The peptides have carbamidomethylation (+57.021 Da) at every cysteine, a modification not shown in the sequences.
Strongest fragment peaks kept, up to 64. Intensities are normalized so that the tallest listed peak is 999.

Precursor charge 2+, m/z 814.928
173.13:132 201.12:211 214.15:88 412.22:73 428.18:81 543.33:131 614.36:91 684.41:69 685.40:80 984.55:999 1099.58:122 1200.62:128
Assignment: DLLADEVTSAAPTIGR (possible, 60%); alternatively other (possible, 40%)
Neutral mass: 1627.841 Da
Identified fragments: a2 201.12; y5 543.33; y6 614.36; y7 685.40

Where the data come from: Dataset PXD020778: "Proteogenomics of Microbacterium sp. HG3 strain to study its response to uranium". Material from Microbacterium sp. was analysed. Conditions of this sample: strain: HG3. Proteins were subjected to digestion with trypsin. Instrument used: Q Exactive HF.